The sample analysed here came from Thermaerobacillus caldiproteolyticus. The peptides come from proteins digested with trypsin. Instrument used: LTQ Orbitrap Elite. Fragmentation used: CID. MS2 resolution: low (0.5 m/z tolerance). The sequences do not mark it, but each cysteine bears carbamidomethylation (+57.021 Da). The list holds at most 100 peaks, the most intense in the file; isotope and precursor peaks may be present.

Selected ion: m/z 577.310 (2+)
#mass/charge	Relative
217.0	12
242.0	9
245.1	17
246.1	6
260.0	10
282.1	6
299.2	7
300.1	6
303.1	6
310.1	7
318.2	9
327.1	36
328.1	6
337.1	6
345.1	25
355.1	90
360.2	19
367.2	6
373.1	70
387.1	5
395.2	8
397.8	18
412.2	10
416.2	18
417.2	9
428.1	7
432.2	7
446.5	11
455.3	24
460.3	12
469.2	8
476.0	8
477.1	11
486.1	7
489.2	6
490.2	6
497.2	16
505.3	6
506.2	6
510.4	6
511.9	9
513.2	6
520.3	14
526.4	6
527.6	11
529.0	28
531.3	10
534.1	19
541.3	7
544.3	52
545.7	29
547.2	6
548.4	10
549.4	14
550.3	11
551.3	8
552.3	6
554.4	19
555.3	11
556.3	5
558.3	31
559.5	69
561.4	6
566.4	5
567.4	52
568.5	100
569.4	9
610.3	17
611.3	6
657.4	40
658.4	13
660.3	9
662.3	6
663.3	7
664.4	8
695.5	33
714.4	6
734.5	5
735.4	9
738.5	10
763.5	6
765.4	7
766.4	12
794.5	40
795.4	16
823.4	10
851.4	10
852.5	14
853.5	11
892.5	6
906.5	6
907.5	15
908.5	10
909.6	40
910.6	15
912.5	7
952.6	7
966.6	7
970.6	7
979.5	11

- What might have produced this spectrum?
  PFDHIQLQR (confidence 99%)

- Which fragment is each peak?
  b2 245.1
y2 303.1
b3 360.2
y6++ 397.8
y3 416.2
y7++ 455.3
a4 469.2
b4 497.2
y8++ 529.0
y4 544.3
precursor-H2O++ 568.5
b5 610.3
b5 M+1 611.3
y5 657.4
y5 M+1 658.4
b6 738.5
y6 794.5
y6 M+1 795.4
b7 851.4
y7-NH3 892.5
y7 909.6
y7 M+1 910.6
b8 979.5

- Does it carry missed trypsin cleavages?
  Count: 0.